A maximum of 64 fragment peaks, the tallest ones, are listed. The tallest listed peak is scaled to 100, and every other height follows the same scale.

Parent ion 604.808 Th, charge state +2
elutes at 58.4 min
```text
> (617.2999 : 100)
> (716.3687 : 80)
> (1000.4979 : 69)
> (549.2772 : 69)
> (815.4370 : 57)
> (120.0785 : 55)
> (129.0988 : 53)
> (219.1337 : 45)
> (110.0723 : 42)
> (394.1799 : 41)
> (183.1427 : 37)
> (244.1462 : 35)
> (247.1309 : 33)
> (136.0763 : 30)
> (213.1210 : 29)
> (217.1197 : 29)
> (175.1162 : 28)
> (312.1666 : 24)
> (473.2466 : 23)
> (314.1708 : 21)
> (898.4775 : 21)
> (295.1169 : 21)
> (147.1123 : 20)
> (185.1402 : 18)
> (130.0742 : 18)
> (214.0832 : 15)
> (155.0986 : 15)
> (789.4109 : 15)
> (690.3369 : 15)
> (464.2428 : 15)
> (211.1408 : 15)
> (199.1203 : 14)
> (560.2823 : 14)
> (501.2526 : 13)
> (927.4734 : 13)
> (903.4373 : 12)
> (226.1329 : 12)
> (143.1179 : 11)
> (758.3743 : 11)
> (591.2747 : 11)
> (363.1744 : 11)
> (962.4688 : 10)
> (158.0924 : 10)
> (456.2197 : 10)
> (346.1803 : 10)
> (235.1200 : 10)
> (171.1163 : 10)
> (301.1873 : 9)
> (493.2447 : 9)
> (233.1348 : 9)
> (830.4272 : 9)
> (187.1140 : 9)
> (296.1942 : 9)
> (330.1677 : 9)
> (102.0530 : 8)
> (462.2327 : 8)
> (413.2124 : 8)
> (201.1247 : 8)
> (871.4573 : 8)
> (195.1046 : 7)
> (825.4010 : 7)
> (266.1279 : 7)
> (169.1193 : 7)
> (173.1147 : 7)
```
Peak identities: 175.1162: y1 +R, 473.2466: y5, 560.2823: y6 +S, 617.2999: y7 +G, 716.3687: y8 +V, 815.4370: y9 +V, 962.4688: y10 +M(ox), 394.1799: b3 +VFM(ox), 493.2447: b4 +V, 158.0924: y1-NH3, 456.2197: y5-NH3, 898.4775: y10-CH4SO, 346.1803: internal-M(ox)VV, 120.0785: F immonium
Likeliest peptide: VFM(ox)VVGSPGGSR
Confidence: high, 99%
Next best: nothing close
Elemental formula: C52H85N15O16S
Monoisotopic mass: 1207.6019 Da
Bonds covered: 7 of 11
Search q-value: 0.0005
Measured neutral mass: 1207.601 Da
Residues whose order the peaks leave open: V1-F2, P8-S11

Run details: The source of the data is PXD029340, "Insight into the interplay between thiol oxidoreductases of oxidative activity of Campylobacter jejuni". The material is from Campylobacter jejuni subsp. jejuni 81116. Digestion enzyme: trypsin. The instrument used was Q Exactive.